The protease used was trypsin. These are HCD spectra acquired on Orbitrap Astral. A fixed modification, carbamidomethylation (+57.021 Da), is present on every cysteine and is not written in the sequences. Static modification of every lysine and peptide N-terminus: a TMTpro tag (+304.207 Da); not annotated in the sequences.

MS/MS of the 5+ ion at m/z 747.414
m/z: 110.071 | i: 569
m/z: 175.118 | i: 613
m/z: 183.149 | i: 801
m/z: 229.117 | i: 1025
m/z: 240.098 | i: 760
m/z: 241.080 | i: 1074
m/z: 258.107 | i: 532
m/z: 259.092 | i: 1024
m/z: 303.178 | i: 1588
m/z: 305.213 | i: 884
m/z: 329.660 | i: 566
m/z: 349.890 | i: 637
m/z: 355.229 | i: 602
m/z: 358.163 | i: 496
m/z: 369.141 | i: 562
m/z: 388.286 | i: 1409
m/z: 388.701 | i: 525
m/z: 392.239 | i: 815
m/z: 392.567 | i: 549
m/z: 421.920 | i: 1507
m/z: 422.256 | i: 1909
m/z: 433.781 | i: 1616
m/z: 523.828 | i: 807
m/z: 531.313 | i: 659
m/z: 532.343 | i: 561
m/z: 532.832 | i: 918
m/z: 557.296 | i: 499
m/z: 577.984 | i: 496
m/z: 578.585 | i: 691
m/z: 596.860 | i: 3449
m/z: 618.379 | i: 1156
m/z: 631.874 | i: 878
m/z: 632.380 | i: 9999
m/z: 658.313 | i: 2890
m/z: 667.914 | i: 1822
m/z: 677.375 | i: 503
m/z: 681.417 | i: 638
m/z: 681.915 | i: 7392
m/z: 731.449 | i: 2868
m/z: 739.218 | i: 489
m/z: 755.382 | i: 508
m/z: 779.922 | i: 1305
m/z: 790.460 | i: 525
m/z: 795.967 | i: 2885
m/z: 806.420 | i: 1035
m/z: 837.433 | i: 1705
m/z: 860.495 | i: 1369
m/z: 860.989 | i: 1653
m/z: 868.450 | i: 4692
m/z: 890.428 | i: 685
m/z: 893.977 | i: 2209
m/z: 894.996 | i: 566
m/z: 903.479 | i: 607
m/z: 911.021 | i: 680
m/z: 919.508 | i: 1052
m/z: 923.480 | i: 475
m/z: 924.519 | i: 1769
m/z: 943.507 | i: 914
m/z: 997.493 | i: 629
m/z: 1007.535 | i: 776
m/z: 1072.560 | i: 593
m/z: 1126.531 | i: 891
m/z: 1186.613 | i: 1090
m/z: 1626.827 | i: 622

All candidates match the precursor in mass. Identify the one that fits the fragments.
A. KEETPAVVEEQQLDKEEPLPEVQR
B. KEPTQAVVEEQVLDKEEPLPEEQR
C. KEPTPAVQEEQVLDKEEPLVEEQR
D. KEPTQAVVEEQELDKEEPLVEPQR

B; KEPTQAVVEEQVLDKEEPLPEEQR.

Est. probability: 99%
Marked peaks:
y1: 175.118
int. VE: 229.117
int. EQ-H2O: 240.098
int. EE-H2O: 241.080
int. EQ: 258.107
int. EE: 259.092
y2: 303.178
whole tag: 305.213
y5^2: 329.660
int. VEE: 358.163
b2^2: 433.781
b4-H2O^2: 523.828
b4^2: 532.832
b5^2: 596.860
b6^2: 632.380
y5: 658.313
int. DKE: 677.375
b7^2: 681.915
b8^2: 731.449
y10^2: 779.922
int. LDKE: 790.460
b9^2: 795.967
int. DKEE: 806.420
y11^2: 837.433
b10^2: 860.495
b10^2+i: 860.989
y7: 868.450
y12^2: 893.977
b11^2: 924.519
y13^2: 943.507
y8: 997.493
y14^2: 1007.535
y9: 1126.531